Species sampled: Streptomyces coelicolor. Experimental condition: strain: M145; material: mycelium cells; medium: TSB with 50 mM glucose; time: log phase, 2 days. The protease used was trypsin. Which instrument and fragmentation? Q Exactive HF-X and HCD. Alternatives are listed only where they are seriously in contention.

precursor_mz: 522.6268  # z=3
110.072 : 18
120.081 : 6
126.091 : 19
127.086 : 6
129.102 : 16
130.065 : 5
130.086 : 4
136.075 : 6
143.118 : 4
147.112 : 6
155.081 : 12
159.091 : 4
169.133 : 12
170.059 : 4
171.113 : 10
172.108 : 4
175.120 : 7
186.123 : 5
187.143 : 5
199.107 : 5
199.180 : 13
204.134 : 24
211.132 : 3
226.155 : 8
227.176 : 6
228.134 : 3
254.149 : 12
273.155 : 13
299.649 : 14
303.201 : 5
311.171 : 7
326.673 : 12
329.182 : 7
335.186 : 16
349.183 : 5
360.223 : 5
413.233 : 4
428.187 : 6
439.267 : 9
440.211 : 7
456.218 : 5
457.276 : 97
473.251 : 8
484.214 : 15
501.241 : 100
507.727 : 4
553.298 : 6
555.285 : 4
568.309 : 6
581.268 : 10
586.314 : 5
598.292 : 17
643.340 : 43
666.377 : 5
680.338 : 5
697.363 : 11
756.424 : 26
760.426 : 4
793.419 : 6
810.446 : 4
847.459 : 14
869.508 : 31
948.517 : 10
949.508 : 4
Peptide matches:
#1 (+43.01)-TKNNPVLIGEPGVGK	45%
#2 TK(+43.01)NNPVLIGEPGVGK	40%
The doubt is over which residue is modified.
Peak annotations for the leading candidate:
- b(4), 501.241
- y(5), 457.276
- y(7), 643.340
- y(9), 869.508
- y(8), 756.424
- y(2), 204.134
- b(5), 598.292
- y(1)-18, 129.102
- b(4)-17, 484.214
- b(5)^2, 299.649
- b(2), 273.155
- LI-28 internal, 199.180
- PGV internal, 254.149
- PG internal, 155.081
- b(6), 697.363
- b(5)-17, 581.268
- IG internal, 171.113
- NPV internal, 311.171
- y(1), 147.112
- LI internal, 227.176
- y(6)-18, 568.309
- PG-28 internal, 127.086
- b(7)-17, 793.419
- b(6)-17, 680.338
- b(6)^2, 349.183
- y(2)-18, 186.123
- y(3), 303.201
- y(6), 586.314
- y(4), 360.223
- y(1)-17, 130.086
- b(7), 810.446
- IG-28 internal, 143.118